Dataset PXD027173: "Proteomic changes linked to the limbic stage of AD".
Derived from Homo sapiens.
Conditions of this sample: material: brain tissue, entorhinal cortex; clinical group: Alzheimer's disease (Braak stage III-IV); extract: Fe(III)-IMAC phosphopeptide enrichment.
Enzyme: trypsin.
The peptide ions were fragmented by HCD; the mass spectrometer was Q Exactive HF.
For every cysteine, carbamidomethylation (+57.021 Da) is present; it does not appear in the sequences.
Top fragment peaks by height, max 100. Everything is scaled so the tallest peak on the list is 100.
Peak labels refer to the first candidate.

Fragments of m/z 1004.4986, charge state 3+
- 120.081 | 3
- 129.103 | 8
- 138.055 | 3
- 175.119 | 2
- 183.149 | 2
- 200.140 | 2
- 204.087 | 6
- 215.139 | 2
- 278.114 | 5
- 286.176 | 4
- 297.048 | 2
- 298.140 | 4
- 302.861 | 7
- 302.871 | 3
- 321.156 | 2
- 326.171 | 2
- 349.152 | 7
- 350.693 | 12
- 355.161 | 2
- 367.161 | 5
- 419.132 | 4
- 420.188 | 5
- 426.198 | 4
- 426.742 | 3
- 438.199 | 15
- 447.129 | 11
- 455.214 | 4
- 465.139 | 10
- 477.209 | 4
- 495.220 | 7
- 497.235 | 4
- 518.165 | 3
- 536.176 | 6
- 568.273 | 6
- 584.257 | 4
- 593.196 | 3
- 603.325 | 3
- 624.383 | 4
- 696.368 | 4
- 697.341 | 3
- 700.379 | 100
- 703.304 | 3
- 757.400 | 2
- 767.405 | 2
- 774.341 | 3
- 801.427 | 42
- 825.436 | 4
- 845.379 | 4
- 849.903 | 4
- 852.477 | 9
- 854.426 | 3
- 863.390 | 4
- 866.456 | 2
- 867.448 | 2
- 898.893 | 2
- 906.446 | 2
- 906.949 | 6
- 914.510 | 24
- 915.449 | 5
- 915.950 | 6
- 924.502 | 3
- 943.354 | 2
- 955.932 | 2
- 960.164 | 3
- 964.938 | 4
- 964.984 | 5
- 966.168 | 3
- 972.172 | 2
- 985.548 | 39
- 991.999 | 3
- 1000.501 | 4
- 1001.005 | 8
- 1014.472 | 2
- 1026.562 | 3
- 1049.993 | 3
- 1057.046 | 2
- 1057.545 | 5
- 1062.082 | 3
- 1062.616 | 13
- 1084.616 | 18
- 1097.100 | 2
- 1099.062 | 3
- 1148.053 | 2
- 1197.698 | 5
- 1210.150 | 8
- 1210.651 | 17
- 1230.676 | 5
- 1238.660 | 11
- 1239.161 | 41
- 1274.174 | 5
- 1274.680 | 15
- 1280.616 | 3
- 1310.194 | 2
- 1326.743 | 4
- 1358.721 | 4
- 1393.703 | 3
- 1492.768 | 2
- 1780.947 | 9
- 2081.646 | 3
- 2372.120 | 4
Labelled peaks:
175.119 y1
603.325 y5
700.379 y6
350.693 y6^2
801.427 y7
914.510 y8
985.548 y9
1084.616 y10
1197.698 y11
1326.743 y12
1780.947 y16
1097.100 y21^2
1210.150 y23^2
1238.660 y24^2
1274.174 y25^2
297.048 b2
465.139 b4
536.176 b5
593.196 b6
367.161 b4-H3PO4
447.129 b4-H2O
438.199 b5-H3PO4
518.165 b5-H2O
495.220 b6-H3PO4
863.390 b10-H3PO4
943.354 b10-H2O
898.893 b18-H2O^2
915.449 b19-H3PO4^2
955.932 b19-NH3^2
964.984 b20-H3PO4^2
1000.501 b21-H3PO4^2
1057.046 b22-H3PO4^2
1148.053 b23-NH3^2
200.140 internal-AK
215.139 internal-LT
286.176 internal-ALT
298.140 internal-PEA
326.171 internal-PDL
355.161 internal-AGPE
455.214 internal-PDLE
584.257 internal-PDLEE
697.341 internal-PDLEEL
120.081 F immonium
915.950 b19-H3PO4^2 iso1
1001.005 b21-H3PO4^2 iso1
1057.545 b22-H3PO4^2 iso1
1210.651 y23^2 iso1
Assignment: ES[+79.9663]PAAGPEAAAAKPDLEELVALTPPSPFR
Conf.: 0.99
Lower-ranked matches: -
Mods: phosphorylation on S2; Formula: C131H208N33O46P; Share of listed intensity explained: 64%; Protein match: Metabotropic glutamate receptor 5 (GRM5, P41594); Residues whose order the peaks leave open: E1-S2, P3-A4, P7-E8, A9-K13, P14-E17, P25-F28